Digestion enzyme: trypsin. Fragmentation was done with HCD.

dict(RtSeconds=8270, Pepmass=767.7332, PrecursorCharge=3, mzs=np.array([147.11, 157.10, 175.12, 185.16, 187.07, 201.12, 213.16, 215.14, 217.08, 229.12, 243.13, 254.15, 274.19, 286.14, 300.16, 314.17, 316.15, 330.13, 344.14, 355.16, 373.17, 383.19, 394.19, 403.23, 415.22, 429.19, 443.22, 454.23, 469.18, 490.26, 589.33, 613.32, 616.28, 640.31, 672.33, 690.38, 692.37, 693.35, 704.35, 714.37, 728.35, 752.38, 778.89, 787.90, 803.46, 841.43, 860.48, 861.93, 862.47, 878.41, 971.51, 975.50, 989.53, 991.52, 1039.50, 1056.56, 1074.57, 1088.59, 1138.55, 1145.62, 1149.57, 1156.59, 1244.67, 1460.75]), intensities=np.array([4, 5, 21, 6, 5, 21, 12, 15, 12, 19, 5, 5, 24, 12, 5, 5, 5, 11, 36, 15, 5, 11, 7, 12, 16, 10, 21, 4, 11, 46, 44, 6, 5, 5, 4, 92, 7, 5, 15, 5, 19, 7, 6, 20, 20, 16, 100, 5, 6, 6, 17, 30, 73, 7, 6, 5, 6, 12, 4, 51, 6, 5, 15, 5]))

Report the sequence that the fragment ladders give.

The precursor at m/z 767.7332 with charge 3+ has a neutral mass of 2300.178 Da.

Reading the y ions from the C-terminus, with water plus a proton (19.018) as the start:
y1 175.12: +156.10 = R
y2 274.19: +99.07 = V
y3 403.23: +129.04 = E
y4 490.26: +87.03 = S
y5 589.33: +99.07 = V
y6 690.38: +101.05 = T
y7 803.46: +113.08 = L/I
y8 860.48: +57.02 = G
y9 989.53: +129.05 = E
y10 1088.59: +99.06 = V
y11 1145.62: +57.03 = G
y(n) 1460.75: +315.13 = perhaps E + W (order unknown)
What remains between the final y ion and the whole peptide (MH+)? 840.44 = an unread stretch

The b-ion series, read from the N-terminus, with a start of 1.007 (one proton):
b2 229.12: +228.11 = perhaps D + L/I, or E + V, or M + P (order unknown)
b3 344.14: +115.02 = D
b4 443.22: +99.08 = V
b(n) 728.35: +285.13 = perhaps E + R, or V + W (order unknown)
b(n) 841.43: +113.08 = L/I

So far the sequence reads <gap 228.11>DV<gap 285.13>L<gap 315.13>GVEGLTVSEVR, with masses in place of the unread parts. I and L are not distinguished.

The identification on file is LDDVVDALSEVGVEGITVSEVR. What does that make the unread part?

LD accounts for the 228.11 gap (calc. 228.111).
VDA accounts for the 285.13 gap (calc. 285.132).
SEV accounts for the 315.13 gap (calc. 315.143).
Its calculated mass is 2300.175 Da, and the precursor gives 2300.178.

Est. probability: 0.99
Labelled peaks: y8 at 860.48, y6 at 690.38, y9 at 989.53, y11 at 1145.62, y4 at 490.26, y5 at 589.33, b3 at 344.14, y2 at 274.19, y1 at 175.12, a2 at 201.12, b4 at 443.22, y7 at 803.46, b2 at 229.12, b7 at 728.35, y9-H2O at 971.51, a4 at 415.22, b8 at 841.43, int IT at 215.14, y3 at 403.23, int VDA at 286.14, y10 at 1088.59, int SE at 217.08, int DDV at 330.13, int DDVV at 429.19, b10-H2O at 1039.50, int DVV at 314.17, int VG at 157.10, a3 at 316.15, int SEVG at 373.17, int DA at 187.07, int DAL at 300.16, y14 at 1460.75